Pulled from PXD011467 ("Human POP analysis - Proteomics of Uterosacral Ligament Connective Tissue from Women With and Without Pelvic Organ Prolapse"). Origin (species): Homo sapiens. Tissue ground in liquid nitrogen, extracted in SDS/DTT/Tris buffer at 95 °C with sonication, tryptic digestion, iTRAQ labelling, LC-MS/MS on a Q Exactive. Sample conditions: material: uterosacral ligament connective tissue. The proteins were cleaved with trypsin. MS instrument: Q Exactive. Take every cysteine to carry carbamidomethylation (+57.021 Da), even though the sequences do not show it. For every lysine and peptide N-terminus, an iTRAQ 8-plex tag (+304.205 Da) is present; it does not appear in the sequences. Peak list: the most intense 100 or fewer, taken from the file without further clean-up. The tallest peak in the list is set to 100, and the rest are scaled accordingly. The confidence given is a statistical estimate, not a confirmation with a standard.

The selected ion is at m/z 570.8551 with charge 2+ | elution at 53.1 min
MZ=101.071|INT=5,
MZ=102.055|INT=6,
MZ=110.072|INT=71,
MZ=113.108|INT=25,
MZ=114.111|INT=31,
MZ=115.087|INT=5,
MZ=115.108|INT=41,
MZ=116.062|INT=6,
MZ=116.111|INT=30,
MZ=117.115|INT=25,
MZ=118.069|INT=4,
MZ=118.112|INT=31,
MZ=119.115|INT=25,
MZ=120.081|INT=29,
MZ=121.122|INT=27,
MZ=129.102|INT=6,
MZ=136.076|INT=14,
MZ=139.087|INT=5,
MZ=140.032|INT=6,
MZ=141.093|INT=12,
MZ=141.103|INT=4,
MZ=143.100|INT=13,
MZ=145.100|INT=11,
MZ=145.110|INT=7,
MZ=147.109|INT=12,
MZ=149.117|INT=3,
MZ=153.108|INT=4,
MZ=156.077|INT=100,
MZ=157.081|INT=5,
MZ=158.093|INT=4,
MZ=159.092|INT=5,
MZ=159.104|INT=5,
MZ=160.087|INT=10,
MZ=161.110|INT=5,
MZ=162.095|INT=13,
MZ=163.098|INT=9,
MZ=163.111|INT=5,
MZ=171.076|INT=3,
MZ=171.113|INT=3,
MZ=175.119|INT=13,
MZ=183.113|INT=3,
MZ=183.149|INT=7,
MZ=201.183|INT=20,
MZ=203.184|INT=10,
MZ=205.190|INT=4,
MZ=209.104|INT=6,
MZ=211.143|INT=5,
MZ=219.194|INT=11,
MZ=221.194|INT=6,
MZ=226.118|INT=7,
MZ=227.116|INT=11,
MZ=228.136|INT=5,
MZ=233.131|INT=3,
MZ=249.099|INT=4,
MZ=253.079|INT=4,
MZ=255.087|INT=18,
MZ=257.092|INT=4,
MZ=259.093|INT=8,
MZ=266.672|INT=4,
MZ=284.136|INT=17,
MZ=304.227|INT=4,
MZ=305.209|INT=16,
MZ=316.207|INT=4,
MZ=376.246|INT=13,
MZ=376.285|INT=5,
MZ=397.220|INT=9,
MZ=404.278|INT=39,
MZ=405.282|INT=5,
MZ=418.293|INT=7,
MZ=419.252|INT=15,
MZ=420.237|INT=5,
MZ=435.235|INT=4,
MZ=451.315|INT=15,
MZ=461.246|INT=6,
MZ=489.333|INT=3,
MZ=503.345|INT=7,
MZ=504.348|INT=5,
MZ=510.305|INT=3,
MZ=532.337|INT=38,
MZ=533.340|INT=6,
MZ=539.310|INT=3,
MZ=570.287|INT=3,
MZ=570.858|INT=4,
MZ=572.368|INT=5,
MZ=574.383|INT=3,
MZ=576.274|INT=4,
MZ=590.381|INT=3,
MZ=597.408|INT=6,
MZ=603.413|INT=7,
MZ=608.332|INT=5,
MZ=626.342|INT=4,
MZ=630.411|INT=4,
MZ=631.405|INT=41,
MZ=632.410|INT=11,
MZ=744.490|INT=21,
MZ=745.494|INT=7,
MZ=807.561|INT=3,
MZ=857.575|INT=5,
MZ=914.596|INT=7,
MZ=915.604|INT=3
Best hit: VQVLLGAH
ID confidence: 99%
Modified residues: only the fixed ones | Molecular formula: C45[13C]7H89N14[15N]O13 | Share of listed intensity explained: 58% | Cleavages seen: 7 of 7 | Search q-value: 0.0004 | Organism: Homo sapiens | Neutral mass: 1139.696 Da | Specificity: one end was not made by the enzyme
Assignments:
- 156.077: y1+
- 227.116: y2+
- 284.136: y3+
- 397.220: y4+
- 510.305: y5+
- 404.278: b1+
- 532.337: b2+
- 631.405: b3+
- 744.490: b4+
- 857.575: b5+
- 914.596: b6+
- 209.104: y2-H2O+
- 376.285: a1+
- 603.413: a3+
- 570.858: parent++
- 171.113: internal LG
- 228.136: internal QV
- 101.071: imm. Q
- 110.072: imm. H
- 113.108: reporter
- 114.111: reporter
- 115.108: reporter
- 116.111: reporter
- 117.115: reporter
- 118.112: reporter
- 119.115: reporter
- 121.122: reporter
- 157.081: y1+ isotope
- 405.282: b1+ isotope
- 533.340: b2+ isotope
- 632.410: b3+ isotope
- 745.494: b4+ isotope
- 915.604: b6+ isotope